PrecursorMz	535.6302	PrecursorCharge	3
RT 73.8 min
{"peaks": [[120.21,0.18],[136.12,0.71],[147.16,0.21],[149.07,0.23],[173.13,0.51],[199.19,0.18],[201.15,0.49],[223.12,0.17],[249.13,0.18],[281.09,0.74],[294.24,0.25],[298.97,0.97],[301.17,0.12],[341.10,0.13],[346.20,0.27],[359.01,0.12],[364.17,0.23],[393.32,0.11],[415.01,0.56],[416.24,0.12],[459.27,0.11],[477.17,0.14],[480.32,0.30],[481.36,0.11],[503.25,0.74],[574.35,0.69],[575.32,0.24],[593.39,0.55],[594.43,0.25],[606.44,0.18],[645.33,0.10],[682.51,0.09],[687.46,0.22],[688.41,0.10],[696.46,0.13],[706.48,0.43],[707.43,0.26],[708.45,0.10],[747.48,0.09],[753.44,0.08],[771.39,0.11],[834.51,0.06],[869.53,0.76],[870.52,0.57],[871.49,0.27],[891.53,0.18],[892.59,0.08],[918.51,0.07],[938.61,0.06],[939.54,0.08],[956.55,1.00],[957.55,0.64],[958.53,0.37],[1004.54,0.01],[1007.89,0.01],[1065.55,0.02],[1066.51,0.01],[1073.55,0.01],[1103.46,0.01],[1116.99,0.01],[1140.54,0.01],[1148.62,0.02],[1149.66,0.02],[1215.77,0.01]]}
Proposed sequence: ASAVQGSIGFLASLQR [fairly confident, 90%]
Formula: C70H117N21O22; Theoretical neutral mass: 1603.8682 Da; Precursor error: +0.4 ppm; Share of listed intensity explained: 19%; Bond coverage: 7 of 15; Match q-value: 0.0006; Protein: Probable helicase senataxin (Setx, A2AKX3); Protein positions: 2368-2383; Residues the ladder does not order: A1-Q5, G6-S7, S13-R16
Fragment assignments: 503.25 (y_4); 574.35 (y_5); 687.46 (y_6); 834.51 (y_7); 891.53 (y_8); 1004.54 (y_9); 1148.62 (y_11); 771.39 (b_9); 918.51 (b_10); 696.46 (b_8-H2O); 753.44 (b_9-H2O); 301.17 (a_4 or b_7(2+)); 120.21 (F immonium); 575.32 (y_5 13C); 892.59 (y_8 13C); 1149.66 (y_11 13C)

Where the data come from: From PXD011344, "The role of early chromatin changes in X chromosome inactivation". Sample origin: Mus musculus. The sample: strain: TX1072 female embryonic stem cell line or derived clone; material: embryonic stem cell nuclear extract; extract: anti-FLAG immunoprecipitation, on-bead digest. The proteins were cleaved with trypsin. MS2 spectra: HCD, acquired on Orbitrap Fusion. Fragment masses are of low resolution, good to about 0.5 m/z.